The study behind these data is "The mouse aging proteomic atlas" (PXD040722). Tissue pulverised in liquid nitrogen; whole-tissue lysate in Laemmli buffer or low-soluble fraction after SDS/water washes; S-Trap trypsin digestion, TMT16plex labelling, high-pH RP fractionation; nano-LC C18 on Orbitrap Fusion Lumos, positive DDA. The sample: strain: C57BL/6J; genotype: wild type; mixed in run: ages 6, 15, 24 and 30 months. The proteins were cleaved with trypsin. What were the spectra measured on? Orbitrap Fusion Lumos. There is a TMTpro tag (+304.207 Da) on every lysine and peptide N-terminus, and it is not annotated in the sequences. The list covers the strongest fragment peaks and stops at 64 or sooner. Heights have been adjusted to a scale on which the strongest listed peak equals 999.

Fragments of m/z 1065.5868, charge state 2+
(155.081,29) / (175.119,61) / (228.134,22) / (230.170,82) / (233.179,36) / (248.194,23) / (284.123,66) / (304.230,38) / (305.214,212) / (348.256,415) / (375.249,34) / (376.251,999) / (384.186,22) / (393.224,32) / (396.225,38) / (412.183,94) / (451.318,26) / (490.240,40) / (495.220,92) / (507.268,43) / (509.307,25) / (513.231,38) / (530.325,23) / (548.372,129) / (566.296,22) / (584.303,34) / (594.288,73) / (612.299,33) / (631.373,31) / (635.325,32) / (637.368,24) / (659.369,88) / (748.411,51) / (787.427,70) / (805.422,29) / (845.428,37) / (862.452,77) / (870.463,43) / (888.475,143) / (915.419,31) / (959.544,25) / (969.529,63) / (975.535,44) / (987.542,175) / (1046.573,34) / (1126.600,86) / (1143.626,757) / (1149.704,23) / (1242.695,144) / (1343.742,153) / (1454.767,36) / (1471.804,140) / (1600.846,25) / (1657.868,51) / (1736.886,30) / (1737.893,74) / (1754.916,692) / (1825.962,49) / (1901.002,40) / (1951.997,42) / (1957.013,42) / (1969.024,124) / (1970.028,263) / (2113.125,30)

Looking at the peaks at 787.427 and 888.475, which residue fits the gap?
The gap comes to 101.048. The residue that fits is threonine (T), residue mass 101.048.

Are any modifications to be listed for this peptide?
No.

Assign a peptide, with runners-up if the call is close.
1. APGEQTVPALNLQNAFR, near certain

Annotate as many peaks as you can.
int PG 155.081 | y1+ 175.119 | int LN 228.134 | int PGE 284.123 | tag ion 305.214 | a1+ 348.256 | b1+ 376.251 | y3+ 393.224 | int PALN 396.225 | int PGEQ 412.183 | y4-NH3+ 490.240 | y4+ 507.268 | int PALNL 509.307 | int PGEQT 513.231 | b3+ 530.325 | int PGEQTV 612.299 | a4+ 631.373 | y5+ 635.325 | int PALNLQ 637.368 | b4+ 659.369 | y6+ 748.411 | b5+ 787.427 | y7-NH3+ 845.428 | y7+ 862.452 | b6-H2O+ 870.463 | b6+ 888.475 | a7+ 959.544 | b7-H2O+ 969.529 | y8+ 975.535 | b7+ 987.542 | y9+ 1046.573 | y10-NH3+ 1126.600 | y10+ 1143.626 | y11+ 1242.695 | y12+ 1343.742 | y13-NH3+ 1454.767 | y13+ 1471.804 | y14+ 1600.846 | y15+ 1657.868 | y16-NH3+ 1737.893 | y16+ 1754.916

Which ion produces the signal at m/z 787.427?
The ion b5+ gives the peak at m/z 787.427; it corresponds to the first 5 residues (APGEQ), charge 1+.

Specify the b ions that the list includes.
b1, b3, b4, b5, b6 and b7.

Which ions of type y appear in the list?
y1, y3, y4, y5, y6, y7, y8, y9, y10, y11, y12, y13, y14, y15 and y16.